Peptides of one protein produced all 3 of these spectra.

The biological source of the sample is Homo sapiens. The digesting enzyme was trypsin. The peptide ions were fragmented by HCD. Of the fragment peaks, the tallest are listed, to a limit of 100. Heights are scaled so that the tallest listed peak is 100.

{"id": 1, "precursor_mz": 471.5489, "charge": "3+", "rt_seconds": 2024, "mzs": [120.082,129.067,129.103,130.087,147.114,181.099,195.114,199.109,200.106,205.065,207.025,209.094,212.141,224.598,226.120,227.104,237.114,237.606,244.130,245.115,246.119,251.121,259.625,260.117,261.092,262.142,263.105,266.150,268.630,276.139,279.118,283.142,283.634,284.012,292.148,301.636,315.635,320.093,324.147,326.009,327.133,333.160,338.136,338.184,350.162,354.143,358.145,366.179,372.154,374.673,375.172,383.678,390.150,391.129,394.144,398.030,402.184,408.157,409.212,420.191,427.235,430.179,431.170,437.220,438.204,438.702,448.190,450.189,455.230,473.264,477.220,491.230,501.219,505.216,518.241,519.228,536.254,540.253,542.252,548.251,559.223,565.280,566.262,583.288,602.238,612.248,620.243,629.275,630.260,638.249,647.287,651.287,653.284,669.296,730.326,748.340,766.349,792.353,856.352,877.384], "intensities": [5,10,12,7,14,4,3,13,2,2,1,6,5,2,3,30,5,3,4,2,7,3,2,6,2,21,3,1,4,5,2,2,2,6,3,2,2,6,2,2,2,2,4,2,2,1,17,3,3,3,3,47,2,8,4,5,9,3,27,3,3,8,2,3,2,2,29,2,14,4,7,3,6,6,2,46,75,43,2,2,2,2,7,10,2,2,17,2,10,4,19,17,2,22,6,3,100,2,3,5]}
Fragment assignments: 147.11 -> y1 +K, 262.14 -> y2 +D, 409.21 -> y3 +F, 540.25 -> y4 +M, 669.30 -> y5 +E, 766.35 -> y6 +P, 383.68 -> y6 2+, 276.14 -> b2 +KM[Oxidation], 333.16 -> b3 +G, 448.19 -> b4 +D, 224.60 -> b4 2+, 519.23 -> b5 +A, 260.12 -> b5 2+, 647.29 -> b6 +Q, 324.15 -> b6 2+, 129.10 -> y1-H2O, 130.09 -> y1-NH3, 244.13 -> y2-H2O, 245.12 -> y2-NH3, 651.29 -> y5-H2O, 748.34 -> y6-H2O, 374.67 -> y6-H2O 2+, 877.38 -> y7-NH3, 438.70 -> y7-H2O 2+, 212.14 -> b2-CH4SO, 430.18 -> b4-H2O, 455.23 -> b5-CH4SO, 501.22 -> b5-H2O, 583.29 -> b6-CH4SO, 629.28 -> b6-H2O, 630.26 -> b6-NH3, 315.64 -> b6-NH3 2+, 856.35 -> b8-NH3, 420.19 -> a4, 491.23 -> a5, 199.11 -> internal PE-CO, 200.11 -> internal AQ, 205.07 -> internal M[Oxidation]G, 209.09 -> internal PE-H2O, 226.12 -> internal QP, 227.10 -> internal PE, 251.12 -> internal MF-CO, 261.09 -> internal EM, 263.11 -> internal FD, 279.12 -> internal MF, 320.09 -> internal M[Oxidation]GD, 358.15 -> internal PEM, 372.15 -> internal GDAQ, 391.13 -> internal M[Oxidation]GDA, 394.14 -> internal MFD, 505.22 -> internal PEMF, 620.24 -> internal PEMFD, 120.08 -> immonium F
Plausible peptides:
- KM[Oxidation]GDAQPEMFDK - 99%

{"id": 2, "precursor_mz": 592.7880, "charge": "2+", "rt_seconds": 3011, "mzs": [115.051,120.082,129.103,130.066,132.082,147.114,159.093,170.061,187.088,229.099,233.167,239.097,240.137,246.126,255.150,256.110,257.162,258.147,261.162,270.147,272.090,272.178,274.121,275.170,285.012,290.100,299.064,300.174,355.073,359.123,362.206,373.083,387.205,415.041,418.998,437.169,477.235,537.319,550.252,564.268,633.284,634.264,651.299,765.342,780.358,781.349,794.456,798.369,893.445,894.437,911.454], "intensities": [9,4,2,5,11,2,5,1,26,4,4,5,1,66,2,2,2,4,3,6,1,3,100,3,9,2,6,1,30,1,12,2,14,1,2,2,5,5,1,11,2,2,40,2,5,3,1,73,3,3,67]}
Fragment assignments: 147.11 -> y1 +K, 275.17 -> y2 +Q, 362.21 -> y3 +S, 477.24 -> y4 +D, 564.27 -> y5 +S, 651.30 -> y6 +S, 798.37 -> y7 +F, 911.45 -> y8 +L, 274.12 -> b2 +SW, 387.21 -> b3 +L, 129.10 -> y1-H2O, 257.16 -> y2-H2O, 258.15 -> y2-NH3, 633.28 -> y6-H2O, 780.36 -> y7-H2O, 781.35 -> y7-NH3, 893.45 -> y8-H2O, 256.11 -> b2-H2O, 246.13 -> a2, 233.17 -> internal LF-CO, 261.16 -> internal LF, 272.09 -> internal SSD-H2O, 272.18 -> internal WL-CO, 290.10 -> internal SSD, 300.17 -> internal WL, 437.17 -> internal FSSD, 120.08 -> immonium F, 159.09 -> immonium W
Plausible peptides:
- SWLFSSDSQK - 99%

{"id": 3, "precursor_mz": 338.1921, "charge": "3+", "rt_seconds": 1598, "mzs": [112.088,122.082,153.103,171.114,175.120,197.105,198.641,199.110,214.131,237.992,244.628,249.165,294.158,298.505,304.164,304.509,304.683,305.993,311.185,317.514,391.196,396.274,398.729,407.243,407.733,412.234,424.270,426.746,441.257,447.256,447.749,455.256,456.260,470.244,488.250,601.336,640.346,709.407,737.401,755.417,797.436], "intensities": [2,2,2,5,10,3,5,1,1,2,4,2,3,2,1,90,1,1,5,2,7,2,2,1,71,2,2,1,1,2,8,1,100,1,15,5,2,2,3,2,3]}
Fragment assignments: 175.12 -> y1 +R, 304.16 -> y2 +E, 391.20 -> y3 +S, 488.25 -> y4 +P, 244.63 -> y4 2+, 601.34 -> y5 +I, 407.73 -> y7 2+ +GR, 456.26 -> y8 2+ +P, 304.51 -> y8 3+, 199.11 -> b2 +TP, 412.23 -> b4 +GR, 709.41 -> b7 +IPS, 470.24 -> y4-H2O, 797.44 -> y7-NH3, 398.73 -> y7-H2O 2+, 447.26 -> y8-H2O 2+, 447.75 -> y8-NH3 2+, 171.11 -> a2, 214.13 -> internal GR, 311.19 -> internal PGR, 424.27 -> internal PGRI, 112.09 -> immonium R-NH3
Plausible peptides:
- TPGRIPSER - 99%

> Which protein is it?
tRNA (cytosine(34)-C(5))-methyltransferase, mitochondrial (NSUN3, Q9H649).

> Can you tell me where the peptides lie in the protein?
TPGRIPSER (96-104), KMGDAQPEMFDK (196-207), SWLFSSDSQK (219-228).

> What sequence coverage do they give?
9%, that is 31 of 340 residues.